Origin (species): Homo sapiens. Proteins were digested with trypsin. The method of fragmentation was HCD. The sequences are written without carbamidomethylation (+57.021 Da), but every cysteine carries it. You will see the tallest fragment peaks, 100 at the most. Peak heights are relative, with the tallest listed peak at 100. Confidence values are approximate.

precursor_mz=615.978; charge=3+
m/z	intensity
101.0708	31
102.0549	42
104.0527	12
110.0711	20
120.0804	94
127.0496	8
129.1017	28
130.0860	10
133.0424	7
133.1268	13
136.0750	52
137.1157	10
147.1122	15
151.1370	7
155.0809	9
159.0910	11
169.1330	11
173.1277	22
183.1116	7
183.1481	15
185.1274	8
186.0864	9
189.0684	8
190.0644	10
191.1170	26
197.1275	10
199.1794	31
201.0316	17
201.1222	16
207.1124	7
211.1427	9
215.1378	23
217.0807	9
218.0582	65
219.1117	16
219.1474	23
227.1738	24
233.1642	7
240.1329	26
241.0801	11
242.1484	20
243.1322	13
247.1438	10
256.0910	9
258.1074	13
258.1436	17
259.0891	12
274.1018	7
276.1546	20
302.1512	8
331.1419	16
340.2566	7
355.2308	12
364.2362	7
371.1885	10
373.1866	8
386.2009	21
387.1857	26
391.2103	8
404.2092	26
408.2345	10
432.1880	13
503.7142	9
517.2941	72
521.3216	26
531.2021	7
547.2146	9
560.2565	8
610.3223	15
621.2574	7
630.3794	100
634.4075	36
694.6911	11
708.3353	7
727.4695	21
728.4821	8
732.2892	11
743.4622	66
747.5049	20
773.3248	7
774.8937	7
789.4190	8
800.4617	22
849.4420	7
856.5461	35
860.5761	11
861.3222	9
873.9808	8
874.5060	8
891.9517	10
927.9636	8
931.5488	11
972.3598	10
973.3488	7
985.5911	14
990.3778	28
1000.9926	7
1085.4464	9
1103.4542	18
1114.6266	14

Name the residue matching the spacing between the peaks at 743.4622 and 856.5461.
A difference of 113.0839 is observed; it matches leucine or isoleucine (L/I), residue mass 113.0841.

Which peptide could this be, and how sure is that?
GCLTDGQEELILLQEK
How sure: confident

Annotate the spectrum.
Imm-Q at 101.0708, Imm-E at 102.0549, y1-H2O at 129.1017, y1-NH3 at 130.0860, Imm-C(cam) at 133.0424, y1 at 147.1122, a2 at 190.0644, b2 at 218.0582, internal-TDG-H2O at 256.0910, y2-H2O at 258.1436, internal-TDG at 274.1018, y2 at 276.1546, b3 at 331.1419, internal-LIL at 340.2566, internal-LLQ at 355.2308, internal-LQE at 371.1885, y3-H2O at 386.2009, y3-NH3 at 387.1857, y3 at 404.2092, b4 at 432.1880, y4 at 517.2941, b5 at 547.2146, y5 at 630.3794, b7 at 732.2892, y6 at 743.4622, y7 at 856.5461, b9-H2O at 972.3598, b9-NH3 at 973.3488, y8 at 985.5911, b9 at 990.3778, b10-H2O at 1085.4464, b10 at 1103.4542, y9 at 1114.6266

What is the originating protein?
B-cell scaffold protein with ankyrin repeats (BANK1, Q8NDB2), residues 671 to 686.

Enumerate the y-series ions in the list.
y1, y2, y3, y4, y5, y6, y7, y8 and y9.

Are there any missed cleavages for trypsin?
No missed sites.